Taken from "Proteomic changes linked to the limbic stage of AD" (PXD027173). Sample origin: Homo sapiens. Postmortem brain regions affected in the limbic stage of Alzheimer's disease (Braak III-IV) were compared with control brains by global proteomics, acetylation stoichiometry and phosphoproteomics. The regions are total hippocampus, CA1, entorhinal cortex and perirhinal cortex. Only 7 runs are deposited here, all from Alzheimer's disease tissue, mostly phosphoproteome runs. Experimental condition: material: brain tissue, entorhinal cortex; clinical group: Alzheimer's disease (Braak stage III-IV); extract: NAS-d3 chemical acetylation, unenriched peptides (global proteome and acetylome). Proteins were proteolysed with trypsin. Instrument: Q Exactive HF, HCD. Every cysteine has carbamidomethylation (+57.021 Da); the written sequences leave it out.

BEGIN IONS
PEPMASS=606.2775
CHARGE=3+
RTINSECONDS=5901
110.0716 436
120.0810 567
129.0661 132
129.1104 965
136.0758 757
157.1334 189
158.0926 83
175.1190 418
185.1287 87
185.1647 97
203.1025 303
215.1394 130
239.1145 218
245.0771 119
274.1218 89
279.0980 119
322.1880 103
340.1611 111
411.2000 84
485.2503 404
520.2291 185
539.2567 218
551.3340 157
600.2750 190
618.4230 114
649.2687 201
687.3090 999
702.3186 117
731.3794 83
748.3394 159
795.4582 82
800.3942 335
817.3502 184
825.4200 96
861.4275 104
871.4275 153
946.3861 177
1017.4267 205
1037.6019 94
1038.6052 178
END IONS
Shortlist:
1. THTAQYDEAISDYFR, 0.99
PTMs: none | Calculated mass: 1815.8064 Da | Error: +2.4 ppm | Cleavages seen: 13 of 14 | Measured neutral mass: 1815.811 Da | Cleavage: one end was not made by the enzyme
Peak annotations:
y1: 175.1190
y2: 322.1880
y3: 485.2503
y4: 600.2750
y5: 687.3090
y6: 800.3942
y7: 871.4275
b2: 239.1145
b3: 340.1611
b4: 411.2000
b5: 539.2567
b6: 702.3186
b7: 817.3502
b8: 946.3861
b9: 1017.4267
y1-NH3: 158.0926
int(AI-CO): 157.1334
int(AI): 185.1287
int(DE): 245.0771
int(YD): 279.0980
Imm-H: 110.0716
Imm-F: 120.0810
Imm-Y: 136.0758